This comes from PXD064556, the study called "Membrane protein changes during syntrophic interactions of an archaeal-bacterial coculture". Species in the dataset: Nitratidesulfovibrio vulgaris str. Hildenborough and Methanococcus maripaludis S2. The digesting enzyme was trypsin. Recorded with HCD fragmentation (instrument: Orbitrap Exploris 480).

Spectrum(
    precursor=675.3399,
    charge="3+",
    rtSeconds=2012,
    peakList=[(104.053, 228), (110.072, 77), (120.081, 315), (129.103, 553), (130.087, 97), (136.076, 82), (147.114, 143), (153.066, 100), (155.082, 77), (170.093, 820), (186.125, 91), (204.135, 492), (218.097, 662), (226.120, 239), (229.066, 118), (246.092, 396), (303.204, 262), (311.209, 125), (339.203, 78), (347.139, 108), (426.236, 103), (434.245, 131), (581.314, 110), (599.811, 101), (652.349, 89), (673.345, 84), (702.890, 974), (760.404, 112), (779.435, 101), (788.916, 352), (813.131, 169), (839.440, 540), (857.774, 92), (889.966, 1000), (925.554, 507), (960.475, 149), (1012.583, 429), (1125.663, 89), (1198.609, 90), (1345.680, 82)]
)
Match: NMTTGDPERLGSLAFMVGK (secure, 99%)
Modified residues: none | Explained intensity: 65% | Bonds covered: 11 of 18 | Protein's organism: Nitratidesulfovibrio vulgaris | Order not shown by the fragments: N1-M2, P7-L13
Fragment ions:
104.053	imm(M)
120.081	imm(F)
129.103	y1-H2O
130.087	y1-NH3
147.114	y1
186.125	y2-H2O
204.135	y2
218.097	a2
229.066	b2-NH3
246.092	b2
303.204	y3
347.139	b3
434.245	y4
581.314	y5
652.349	y6
702.890	y13²⁺
760.404	y14²⁺
788.916	y15²⁺
839.440	y16²⁺
889.966	y17²⁺